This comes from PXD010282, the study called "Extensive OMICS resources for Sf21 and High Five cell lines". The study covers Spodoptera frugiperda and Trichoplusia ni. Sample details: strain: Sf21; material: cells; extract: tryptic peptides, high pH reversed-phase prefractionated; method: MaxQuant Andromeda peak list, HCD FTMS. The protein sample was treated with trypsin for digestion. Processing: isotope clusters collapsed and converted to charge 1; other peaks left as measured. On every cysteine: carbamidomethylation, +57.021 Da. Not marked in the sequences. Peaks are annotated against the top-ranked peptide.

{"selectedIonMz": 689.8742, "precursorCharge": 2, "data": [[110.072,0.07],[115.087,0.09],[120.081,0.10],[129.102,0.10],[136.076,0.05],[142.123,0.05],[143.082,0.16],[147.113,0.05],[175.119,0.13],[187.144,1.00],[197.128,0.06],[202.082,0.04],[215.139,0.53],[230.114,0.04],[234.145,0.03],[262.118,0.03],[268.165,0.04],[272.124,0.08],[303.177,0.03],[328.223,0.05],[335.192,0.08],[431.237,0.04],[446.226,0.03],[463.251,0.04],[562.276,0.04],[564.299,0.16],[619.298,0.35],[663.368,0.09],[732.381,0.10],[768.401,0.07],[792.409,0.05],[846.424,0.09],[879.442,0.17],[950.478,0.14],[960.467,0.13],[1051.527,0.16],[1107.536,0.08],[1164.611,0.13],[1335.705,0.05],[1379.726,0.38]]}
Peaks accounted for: 129.102 y1-H2O | 147.113 y1 | 187.144 a2 | 197.128 b2-H2O | 215.139 b2 | 230.114 int TQ | 234.145 y2 | 328.223 b3 | 335.192 y3 | 446.226 y4-NH3 | 463.251 y4 | 564.299 y5 | 663.368 y6 | 792.409 y7 | 879.442 y8 | 950.478 y9 | 1051.527 y10 | 1164.611 y11
ID: TILTASEVTQTSK - 99%
Mods: none; Molecular formula: C58H103N15O23; Calculated monoisotopic mass: 1377.7351 Da; Bonds covered: 11 of 12; Protein match: SFRICE_021401 (SFRICE_021401, A0A2H1WN29); Location: 551-563; Neutral mass: 1377.734 Da; Order not fixed by the main ion series: T1-I2